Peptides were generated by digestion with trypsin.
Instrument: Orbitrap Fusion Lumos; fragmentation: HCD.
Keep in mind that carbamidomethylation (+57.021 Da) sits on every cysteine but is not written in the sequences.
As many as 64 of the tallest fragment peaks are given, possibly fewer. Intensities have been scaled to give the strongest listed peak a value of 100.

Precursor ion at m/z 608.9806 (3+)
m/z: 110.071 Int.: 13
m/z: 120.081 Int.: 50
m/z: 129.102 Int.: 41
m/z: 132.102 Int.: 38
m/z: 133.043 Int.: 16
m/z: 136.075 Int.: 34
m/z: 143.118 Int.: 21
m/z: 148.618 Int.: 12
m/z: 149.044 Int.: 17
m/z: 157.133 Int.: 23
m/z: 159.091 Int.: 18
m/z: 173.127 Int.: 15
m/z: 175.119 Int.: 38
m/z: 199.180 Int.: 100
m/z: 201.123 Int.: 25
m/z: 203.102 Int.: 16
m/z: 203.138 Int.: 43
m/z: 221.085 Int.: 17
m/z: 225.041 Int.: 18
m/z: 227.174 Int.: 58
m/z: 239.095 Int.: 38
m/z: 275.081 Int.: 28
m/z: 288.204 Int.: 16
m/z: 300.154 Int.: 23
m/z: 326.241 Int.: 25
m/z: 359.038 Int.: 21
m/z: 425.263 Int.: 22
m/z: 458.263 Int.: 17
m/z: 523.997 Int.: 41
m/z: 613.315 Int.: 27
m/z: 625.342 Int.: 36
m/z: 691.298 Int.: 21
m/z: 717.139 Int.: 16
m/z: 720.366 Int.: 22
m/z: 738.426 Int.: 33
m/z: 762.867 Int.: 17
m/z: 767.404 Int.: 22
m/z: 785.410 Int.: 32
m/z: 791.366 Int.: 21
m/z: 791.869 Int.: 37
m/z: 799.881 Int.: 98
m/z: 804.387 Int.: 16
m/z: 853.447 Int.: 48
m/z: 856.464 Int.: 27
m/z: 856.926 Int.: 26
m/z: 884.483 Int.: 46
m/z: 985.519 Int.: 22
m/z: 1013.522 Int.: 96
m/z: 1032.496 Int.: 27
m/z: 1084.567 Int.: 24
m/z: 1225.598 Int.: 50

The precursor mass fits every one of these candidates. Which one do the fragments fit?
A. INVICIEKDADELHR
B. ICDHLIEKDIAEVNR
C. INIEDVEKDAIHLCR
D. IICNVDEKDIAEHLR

Answer D: IICNVDEKDIAEHLR. b and y ions matched in the spectrum: 4 for A, 1 for B, 1 for C and 10 for D.

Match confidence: very high, 99%
Matched peaks: 199.180 a2, 799.881 y13++, 227.174 b2, 1225.598 y10, 853.447 y7, 175.119 y1, 791.869 y13-NH3++ M+1, 625.342 y5, 738.426 y6, 613.315 y10++, 300.154 int DIA, 425.263 y3, 791.366 y13-NH3++, 133.043 imm C(cam), 288.204 y2, 110.071 imm H